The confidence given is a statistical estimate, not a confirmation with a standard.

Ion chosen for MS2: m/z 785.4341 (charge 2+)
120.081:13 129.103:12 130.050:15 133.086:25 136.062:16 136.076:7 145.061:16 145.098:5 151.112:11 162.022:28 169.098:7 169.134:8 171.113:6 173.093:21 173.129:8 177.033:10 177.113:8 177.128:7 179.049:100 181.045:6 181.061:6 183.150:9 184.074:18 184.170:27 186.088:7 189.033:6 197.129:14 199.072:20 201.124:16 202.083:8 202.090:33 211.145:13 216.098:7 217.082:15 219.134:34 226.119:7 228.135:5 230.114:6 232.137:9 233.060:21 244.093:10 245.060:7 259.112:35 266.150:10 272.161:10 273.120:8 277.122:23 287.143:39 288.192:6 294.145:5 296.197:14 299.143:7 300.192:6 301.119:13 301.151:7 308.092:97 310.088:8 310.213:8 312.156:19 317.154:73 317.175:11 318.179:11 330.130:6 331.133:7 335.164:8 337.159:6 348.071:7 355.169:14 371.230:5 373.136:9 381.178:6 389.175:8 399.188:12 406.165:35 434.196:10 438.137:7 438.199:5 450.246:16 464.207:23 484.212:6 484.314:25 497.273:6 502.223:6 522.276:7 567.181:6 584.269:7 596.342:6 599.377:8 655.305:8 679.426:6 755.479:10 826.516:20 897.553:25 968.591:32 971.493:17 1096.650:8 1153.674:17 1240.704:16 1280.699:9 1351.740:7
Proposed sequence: ESLSGQAAARPLVATV (0.99)
Modified residues: none
Calculated monoisotopic mass: 1568.8522 Da
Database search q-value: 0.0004
Taxon: Mus musculus
Observed mass: 1568.854 Da
Stretches of unproven order: E1-S2, P11-V13, T15-V16
Labelled peaks:
199.072 b2-H2O
201.124 y2-H2O
217.082 b2
219.134 y2
272.161 y3-H2O
273.120 internal-SGQ
310.213 internal-PLV
312.156 b3-H2O
371.230 y4-H2O
399.188 b4-H2O
484.314 y5-H2O
584.269 b6-H2O
599.377 y6
655.305 b7-H2O
755.479 y7
826.516 y8
897.553 y9
968.591 y10
971.493 b10
1096.650 y11
1153.674 y12
1240.704 y13
1280.699 b13
1351.740 b14

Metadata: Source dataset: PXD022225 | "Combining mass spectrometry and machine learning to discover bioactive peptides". This one is from Mus musculus. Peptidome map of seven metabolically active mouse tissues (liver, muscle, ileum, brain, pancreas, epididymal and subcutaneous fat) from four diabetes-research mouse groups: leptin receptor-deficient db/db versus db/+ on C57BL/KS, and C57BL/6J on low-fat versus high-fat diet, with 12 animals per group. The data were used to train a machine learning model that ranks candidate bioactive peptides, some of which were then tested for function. No protease step here; the peptides were measured undigested. Fragmentation: HCD.